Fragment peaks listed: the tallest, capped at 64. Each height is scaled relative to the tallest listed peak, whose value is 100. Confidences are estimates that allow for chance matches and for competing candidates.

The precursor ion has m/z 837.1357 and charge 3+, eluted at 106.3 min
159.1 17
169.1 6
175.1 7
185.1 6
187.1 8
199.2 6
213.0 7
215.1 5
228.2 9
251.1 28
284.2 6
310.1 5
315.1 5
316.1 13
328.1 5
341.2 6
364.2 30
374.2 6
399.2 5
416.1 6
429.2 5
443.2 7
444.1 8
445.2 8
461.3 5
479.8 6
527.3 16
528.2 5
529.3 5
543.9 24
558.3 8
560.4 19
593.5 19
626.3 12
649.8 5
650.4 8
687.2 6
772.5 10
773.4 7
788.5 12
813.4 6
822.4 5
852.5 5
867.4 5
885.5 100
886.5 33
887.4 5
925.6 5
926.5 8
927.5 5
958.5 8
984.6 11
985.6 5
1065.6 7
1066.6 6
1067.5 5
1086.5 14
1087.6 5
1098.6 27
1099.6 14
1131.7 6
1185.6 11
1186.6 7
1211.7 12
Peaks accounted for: 159.1 W immonium, 175.1 y(1), 251.1 b(2), 364.2 b(3), 374.2 y(3), 461.3 b(4), 479.8 b(8)^2+, 543.9 b(9)^2+, 558.3 y(5), 560.4 b(5), 593.5 b(10)^2+, 649.8 b(11)^2+, 687.2 y(6), 772.5 b(7), 788.5 y(7), 852.5 b(15)-H2O^2+, 867.4 y(8)-H2O, 885.5 y(8), 886.5 y(8) M+1, 958.5 b(8), 984.6 y(9), 985.6 y(9) M+1, 1086.5 b(9), 1087.6 b(9) M+1, 1098.6 y(10), 1099.6 y(10) M+1, 1185.6 b(10), 1186.6 b(10) M+1, 1211.7 y(11)
Best match: LHLPVPDWQVLLNVPTELAAQR (confidence 0.99)
Mods: none
Elemental formula: C116H185N31O31
Monoisotopic mass: 2508.3853 Da
From protein: Thymidylate kinase (MSMEG_1873, A0QTK1)
Position in protein: 128-149
Order not fixed by the main ion series: L1-H2, P6-D7, L18-A19, A20-Q21

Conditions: Organism(s): Mycolicibacterium smegmatis. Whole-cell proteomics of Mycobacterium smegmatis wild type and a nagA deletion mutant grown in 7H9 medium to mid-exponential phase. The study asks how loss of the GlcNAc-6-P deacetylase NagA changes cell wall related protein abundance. Digest: trypsin. Mass spectrometer used: Orbitrap Fusion. Fragment m/z values are accurate only to about 0.5.